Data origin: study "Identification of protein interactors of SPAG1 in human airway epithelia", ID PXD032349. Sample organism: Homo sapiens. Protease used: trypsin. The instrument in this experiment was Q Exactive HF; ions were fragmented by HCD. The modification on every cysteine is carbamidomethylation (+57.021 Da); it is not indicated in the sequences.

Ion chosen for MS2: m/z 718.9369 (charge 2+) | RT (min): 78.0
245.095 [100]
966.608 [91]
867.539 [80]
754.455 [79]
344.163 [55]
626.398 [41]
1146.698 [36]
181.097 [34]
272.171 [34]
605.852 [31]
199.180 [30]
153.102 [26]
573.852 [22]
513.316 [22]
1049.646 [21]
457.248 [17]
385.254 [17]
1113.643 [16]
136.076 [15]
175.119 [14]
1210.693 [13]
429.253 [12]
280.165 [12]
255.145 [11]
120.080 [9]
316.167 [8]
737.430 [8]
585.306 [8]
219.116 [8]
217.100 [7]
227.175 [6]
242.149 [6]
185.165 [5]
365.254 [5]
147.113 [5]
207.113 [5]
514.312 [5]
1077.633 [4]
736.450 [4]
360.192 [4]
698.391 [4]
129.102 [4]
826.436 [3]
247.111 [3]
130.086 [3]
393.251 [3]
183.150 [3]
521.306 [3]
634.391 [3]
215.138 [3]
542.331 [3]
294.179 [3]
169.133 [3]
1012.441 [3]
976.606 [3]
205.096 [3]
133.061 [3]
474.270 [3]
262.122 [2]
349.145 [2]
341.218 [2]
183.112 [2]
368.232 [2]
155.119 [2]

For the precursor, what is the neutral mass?
From (m/z − 1.00728) × 2 we get 1435.859 Da.

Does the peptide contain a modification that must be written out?
Yes; oxidation on M4.

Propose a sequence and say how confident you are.
LLPM[Oxidation]VIQLQLPR (99%)

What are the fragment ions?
[(175.12, "y1"), (199.18, "a2"), (217.10, "int(PM[Oxidation]-CO)"), (219.12, "int(M[Oxidation]V-CO)"), (227.18, "b2"), (242.15, "int(IQ)"), (245.10, "int(PM[Oxidation])"), (247.11, "int(M[Oxidation]V)"), (255.15, "y2-NH3"), (272.17, "y2"), (341.22, "int(VIQ)"), (344.16, "int(PM[Oxidation]V)"), (360.19, "int(M[Oxidation]VI)"), (368.23, "y3-NH3"), (385.25, "y3"), (457.25, "int(LPM[Oxidation]V)"), (513.32, "y4"), (573.85, "y10-CH4SO^2"), (585.31, "int(PM[Oxidation]VIQ)"), (605.85, "y10^2"), (626.40, "y5"), (698.39, "int(PM[Oxidation]VIQL)"), (737.43, "y6-NH3"), (754.46, "y6"), (867.54, "y7"), (966.61, "y8"), (1049.65, "y9-CH4SO"), (1113.64, "y9"), (1146.70, "y10-CH4SO"), (1210.69, "y10")]

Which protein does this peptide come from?
Polyunsaturated fatty acid lipoxygenase ALOX15 (ALOX15, P16050), residues 311 to 322.